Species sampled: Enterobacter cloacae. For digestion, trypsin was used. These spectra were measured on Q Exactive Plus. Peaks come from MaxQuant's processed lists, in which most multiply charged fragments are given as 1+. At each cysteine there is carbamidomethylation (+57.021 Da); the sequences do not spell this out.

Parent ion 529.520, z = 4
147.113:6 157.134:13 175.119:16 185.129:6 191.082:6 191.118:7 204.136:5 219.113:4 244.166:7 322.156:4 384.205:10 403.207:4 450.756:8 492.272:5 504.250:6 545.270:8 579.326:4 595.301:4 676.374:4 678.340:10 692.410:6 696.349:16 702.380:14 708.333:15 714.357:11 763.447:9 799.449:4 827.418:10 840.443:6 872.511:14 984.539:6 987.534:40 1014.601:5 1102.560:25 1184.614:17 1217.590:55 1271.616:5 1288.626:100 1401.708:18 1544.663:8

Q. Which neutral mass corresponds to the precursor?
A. 2114.051 Da; that is (m/z − 1.00728) times 4.

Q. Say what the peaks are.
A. [(175.119, "y1"), (403.207, "y4"), (504.250, "y5"), (872.511, "y8"), (987.534, "y9"), (1102.560, "y10"), (1217.590, "y11"), (1288.626, "y12"), (1401.708, "y13"), (384.205, "b3"), (714.357, "b7"), (1271.616, "y12-NH3"), (595.301, "b6-H2O"), (696.349, "b7-H2O"), (157.134, "internal LA-CO"), (185.129, "internal LA")]

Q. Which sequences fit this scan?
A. VFHAGTTLADDDRVLTNGGR
Confidence in the match: 0.99

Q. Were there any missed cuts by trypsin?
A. Missed sites: 1, after R13.

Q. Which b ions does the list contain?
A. b3 and b7.